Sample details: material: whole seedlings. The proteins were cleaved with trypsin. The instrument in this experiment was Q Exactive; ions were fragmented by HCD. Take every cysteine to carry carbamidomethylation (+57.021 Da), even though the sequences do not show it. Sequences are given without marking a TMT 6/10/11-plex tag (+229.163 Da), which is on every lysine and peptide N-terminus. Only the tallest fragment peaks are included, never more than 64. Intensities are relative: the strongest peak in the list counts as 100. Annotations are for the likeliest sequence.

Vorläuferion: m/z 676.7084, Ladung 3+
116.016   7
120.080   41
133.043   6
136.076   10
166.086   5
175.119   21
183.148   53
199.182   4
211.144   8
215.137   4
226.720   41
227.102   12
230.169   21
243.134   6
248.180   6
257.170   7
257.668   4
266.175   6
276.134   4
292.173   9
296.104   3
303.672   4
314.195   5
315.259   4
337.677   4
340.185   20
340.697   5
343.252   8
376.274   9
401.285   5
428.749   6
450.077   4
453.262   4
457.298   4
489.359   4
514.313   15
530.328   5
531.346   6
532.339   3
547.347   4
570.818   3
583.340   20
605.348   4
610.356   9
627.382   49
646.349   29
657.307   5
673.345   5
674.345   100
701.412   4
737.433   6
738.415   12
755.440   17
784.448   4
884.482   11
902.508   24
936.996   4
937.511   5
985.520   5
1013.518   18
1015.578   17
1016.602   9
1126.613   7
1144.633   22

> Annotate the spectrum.
175.119,y1 +R
401.285,y3 +IL
530.328,y4 +E
627.382,y5 +P
314.195,y5(2+)
755.440,y6 +Q
902.508,y7 +F
1015.578,y8 +L
1144.633,y9 +E
343.252,b1 +L
457.298,b2 +N
514.313,b3 +G
674.345,b4 +C
884.482,b6 +PI
1013.518,b7 +E
1126.613,b8 +L
610.356,y5-17
737.433,y6-18
738.415,y6-17
657.307,b4-17
315.259,a1
646.349,a4
985.520,a7
183.148,internal PI-28
211.144,internal PI
215.137,internal IE-28
227.102,internal PE
243.134,internal IE
276.134,internal FQ
340.185,internal PIE
120.080,F immonium
133.043,C(cam) immonium
230.169,cleaved tag

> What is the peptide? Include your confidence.
1. LNGCPIELFQPEILR, probability 99%